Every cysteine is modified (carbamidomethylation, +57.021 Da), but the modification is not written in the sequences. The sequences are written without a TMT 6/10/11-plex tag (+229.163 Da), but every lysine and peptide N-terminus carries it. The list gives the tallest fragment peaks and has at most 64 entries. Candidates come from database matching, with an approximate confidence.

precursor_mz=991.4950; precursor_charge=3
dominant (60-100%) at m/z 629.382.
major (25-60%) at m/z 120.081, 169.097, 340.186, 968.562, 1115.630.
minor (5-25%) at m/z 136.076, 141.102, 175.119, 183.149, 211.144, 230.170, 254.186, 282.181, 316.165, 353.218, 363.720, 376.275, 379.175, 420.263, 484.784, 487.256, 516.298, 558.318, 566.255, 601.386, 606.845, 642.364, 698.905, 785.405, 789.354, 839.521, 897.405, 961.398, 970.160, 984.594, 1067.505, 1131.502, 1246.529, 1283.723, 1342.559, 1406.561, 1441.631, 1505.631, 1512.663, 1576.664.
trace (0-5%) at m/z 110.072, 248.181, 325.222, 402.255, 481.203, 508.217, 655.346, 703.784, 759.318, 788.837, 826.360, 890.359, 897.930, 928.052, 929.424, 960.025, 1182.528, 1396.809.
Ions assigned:
175.119: y1 +R
379.175: y3 +GM(ox)
508.217: y4 +E
759.318: y6 +NH
890.359: y7 +M
961.398: y8 +A
481.203: y8++
1131.502: y10 +GL
566.255: y10++
1246.529: y11 +D
1406.561: y12 +C
703.784: y12++
1505.631: y13 +V
1576.664: y14 +A
788.837: y14++
929.424: y17++ +PAI
402.255: b2 +TA
516.298: b4 +GG
629.382: b5 +I
839.521: b7 +PI
968.562: b8 +E
1115.630: b9 +F
1283.723: b11 +PA
1396.809: b12 +I
826.360: y7-CH4SO
897.405: y8-CH4SO
1067.505: y10-CH4SO
1182.528: y11-CH4SO
1342.559: y12-CH4SO
1441.631: y13-CH4SO
1512.663: y14-CH4SO
601.386: a5
970.160: prec-CH4SO+++
141.102: PA-CO internal
169.097: PA internal
183.149: IP-CO internal
211.144: IP internal
282.181: PAI internal
316.165: FPA internal
340.186: PIE internal
353.218: PAIA internal
487.256: PIEF internal
655.346: PIEFPA internal
110.072: imm(H)
120.081: imm(F)
230.170: tag ion
Sequences that fit:
#1 TAGGIPIEFPAIAVCDGLAMNHEGM(ox)R: 99%
Precursor error: +2.5 ppm
Matched intensity: 80%
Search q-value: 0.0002
Source protein: Dihydroxy-acid dehydratase (ilvD, A0A6P1ZKK4)
Residues: 63-88
Organism: Oceanidesulfovibrio marinus
Neutral mass: 2971.463 Da
Residues whose order the peaks leave open: T1-A2, P6-I7, P10-A11, G17-L18, N21-H22, G24-M25

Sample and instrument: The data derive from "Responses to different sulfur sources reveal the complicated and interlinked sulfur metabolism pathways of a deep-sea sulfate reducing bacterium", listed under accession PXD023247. The material is from Oceanidesulfovibrio marinus. Experimental condition: run type: fraction series; strain: CS1; material: cells. The protein sample was treated with trypsin for digestion. Acquired on Q Exactive Plus with HCD.